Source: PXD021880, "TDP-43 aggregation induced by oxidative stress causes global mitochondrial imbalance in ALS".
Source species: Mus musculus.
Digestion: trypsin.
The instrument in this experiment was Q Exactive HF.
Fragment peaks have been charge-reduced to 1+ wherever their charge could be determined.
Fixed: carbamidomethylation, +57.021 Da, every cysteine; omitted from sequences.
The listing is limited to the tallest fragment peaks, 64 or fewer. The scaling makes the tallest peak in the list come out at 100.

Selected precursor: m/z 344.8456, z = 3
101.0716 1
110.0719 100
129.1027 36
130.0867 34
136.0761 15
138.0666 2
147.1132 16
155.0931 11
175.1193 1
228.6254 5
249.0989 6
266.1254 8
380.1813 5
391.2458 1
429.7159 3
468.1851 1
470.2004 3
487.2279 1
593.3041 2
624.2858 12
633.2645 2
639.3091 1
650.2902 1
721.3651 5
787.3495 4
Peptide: HQSDRYVK
How sure: 0.99
Calculated monoisotopic mass: 1031.5148 Da; Mass error: +0.1 ppm; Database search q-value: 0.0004; Observed mass: 1031.515 Da
Peak assignments:
ion	m/z
H immonium	110.0719
y1-H2O+	129.1027
y1-NH3+	130.0867
y1+	147.1132
Y immonium	136.0761
b5+	624.2858
b2+	266.1254
b2-NH3+	249.0989
b6+	787.3495
Q immonium	101.0716
int QSDR	487.2279
b4+	468.1851